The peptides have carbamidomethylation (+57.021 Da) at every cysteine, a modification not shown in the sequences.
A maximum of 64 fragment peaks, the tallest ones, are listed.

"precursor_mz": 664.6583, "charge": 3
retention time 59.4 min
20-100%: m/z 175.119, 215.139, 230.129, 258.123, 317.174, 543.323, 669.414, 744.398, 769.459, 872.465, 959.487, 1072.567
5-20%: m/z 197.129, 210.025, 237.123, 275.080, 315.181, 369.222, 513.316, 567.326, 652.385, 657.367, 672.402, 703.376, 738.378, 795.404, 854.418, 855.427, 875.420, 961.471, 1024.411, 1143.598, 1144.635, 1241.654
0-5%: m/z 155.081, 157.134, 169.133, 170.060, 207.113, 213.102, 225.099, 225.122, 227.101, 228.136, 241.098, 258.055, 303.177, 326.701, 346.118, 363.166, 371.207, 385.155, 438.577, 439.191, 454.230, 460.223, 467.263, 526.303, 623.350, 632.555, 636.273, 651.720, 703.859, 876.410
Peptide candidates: {"EICNAYTELNDPIRQR": "90%"}
Mods: only the fixed ones
Molecular formula: C83H134N26O29S
Calculated monoisotopic mass: 1990.9531 Da
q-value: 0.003
Observed mass: 1990.953 Da
Explained peaks: y5 at 669.41 | a2 at 215.14 | y1 at 175.12 | y5-17 at 652.39 | y10 at 1241.65 | y14(2+) at 875.42 | y12(2+) at 738.38 | y13(2+) at 795.40 | b3-18 at 385.16 | int(CNA) at 346.12 | y2 at 303.18 | b2-18 at 225.12 | y5-17(2+) at 326.70
Probably mixed in: WALSQSNPSALR (2+), giving b2 at 258.12 | b3 at 371.21 | y5 at 543.32 | y6 at 657.37 | y7 at 744.40 | y9 at 959.49 | y10 at 1072.57

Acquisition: Recorded for this sample: organism: Carassius carassius. The proteins had been digested by trypsin. Instrument for these spectra: Q Exactive.